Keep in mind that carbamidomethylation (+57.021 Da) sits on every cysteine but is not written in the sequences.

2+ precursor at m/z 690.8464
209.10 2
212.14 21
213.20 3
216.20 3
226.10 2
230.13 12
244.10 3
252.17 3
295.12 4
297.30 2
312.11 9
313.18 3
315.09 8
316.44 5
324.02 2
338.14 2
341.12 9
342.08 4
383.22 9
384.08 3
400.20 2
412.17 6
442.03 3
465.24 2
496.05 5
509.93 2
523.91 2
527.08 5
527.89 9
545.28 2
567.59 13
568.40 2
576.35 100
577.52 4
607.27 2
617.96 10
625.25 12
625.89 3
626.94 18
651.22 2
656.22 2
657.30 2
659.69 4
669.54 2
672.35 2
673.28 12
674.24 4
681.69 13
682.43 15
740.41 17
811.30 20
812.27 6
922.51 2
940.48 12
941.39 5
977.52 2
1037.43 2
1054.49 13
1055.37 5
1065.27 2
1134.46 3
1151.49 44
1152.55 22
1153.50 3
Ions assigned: 576.35 [y10^2] | 1151.49 [y10] | 1152.55 [y10 M+1] | 212.14 [b2-H2O] | 811.30 [y7] | 626.94 [y11^2] | 740.41 [y6] | 681.69 [prec-H2O^2] | 1054.49 [y9] | 625.25 [y5] | 940.48 [y8] | 230.13 [b2] | 617.96 [y11-H2O^2] | 312.11 [y2] | 383.22 [y3] | 527.89 [y9^2] | 812.27 [y7 M+1] | 1055.37 [y9 M+1] | 941.39 [y8 M+1] | 295.12 [y2-NH3] | 1134.46 [y10-NH3] | 922.51 [y8-H2O] | 1037.43 [y9-NH3] | 607.27 [y5-H2O]
Best match: KTPNEADEIAHR
P(correct): 0.99
Chemical formula: C57H93N19O21 | Monoisotopic mass: 1379.6793 Da | Mass error: -0.8 ppm | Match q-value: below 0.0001 | Protein match: DEAD-box ATP-dependent RNA helicase CshB (cshB, P54475) | Residues: 391-402 | Taxon: Bacillus subtilis

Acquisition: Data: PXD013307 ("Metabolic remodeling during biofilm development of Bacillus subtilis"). The sample material stems from Bacillus subtilis subsp. subtilis NCIB 3610 = ATCC 6051 = DSM 10. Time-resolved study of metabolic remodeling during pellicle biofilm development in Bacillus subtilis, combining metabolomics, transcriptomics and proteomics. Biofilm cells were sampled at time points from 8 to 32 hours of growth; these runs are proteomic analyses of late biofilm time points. Experimental condition: strain: NCIB 3610; material: pellicle biofilm cells; time: 32 h. The proteins underwent trypsin digestion. Fragmentation type: HCD. MS2 resolution: low (0.5 m/z tolerance).